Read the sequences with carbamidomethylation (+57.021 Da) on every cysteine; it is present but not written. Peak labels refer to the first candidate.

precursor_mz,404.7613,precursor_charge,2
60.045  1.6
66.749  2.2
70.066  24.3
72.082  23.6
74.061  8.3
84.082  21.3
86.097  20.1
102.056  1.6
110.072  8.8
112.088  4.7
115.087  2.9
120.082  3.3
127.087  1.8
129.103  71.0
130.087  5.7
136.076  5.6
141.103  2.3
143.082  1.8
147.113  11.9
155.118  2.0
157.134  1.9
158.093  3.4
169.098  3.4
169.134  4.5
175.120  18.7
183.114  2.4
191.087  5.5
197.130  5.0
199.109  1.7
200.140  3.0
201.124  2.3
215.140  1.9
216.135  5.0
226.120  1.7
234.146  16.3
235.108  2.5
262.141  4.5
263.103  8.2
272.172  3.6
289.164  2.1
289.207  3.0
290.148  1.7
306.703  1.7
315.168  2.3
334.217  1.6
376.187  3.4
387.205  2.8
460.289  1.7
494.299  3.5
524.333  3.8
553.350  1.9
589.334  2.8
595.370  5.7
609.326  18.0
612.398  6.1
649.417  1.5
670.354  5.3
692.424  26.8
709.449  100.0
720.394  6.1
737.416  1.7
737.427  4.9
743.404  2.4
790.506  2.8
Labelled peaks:
y1 +R 175.120
y2 +P 272.172
y5 +ALR 612.398
y5^2 306.703
y6 +P 709.449
b2 +VP 197.130
y1-NH3 158.093
y4-NH3 524.333
y5-NH3 595.370
y6-NH3 692.424
a2 169.134
int(PA-CO) 141.103
int(PA) 169.098
immonium P 70.066
immonium V 72.082
immonium L/I 86.097
immonium R-NH3 112.088
Proposed sequence: VPALRPR
Reliability: 65%
Precursor neutral mass: 807.508 Da

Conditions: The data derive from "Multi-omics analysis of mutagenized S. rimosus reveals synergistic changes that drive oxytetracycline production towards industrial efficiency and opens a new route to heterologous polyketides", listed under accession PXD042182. The analysed material came from Streptomyces rimosus subsp. rimosus. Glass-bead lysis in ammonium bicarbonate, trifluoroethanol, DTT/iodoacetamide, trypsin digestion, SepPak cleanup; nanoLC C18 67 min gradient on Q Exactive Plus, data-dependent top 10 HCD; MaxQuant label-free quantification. Conditions of this sample: material: cells. The digestion used trypsin. The peak lists were processed by MaxQuant, which moves fragments of known charge to their 1+ m/z.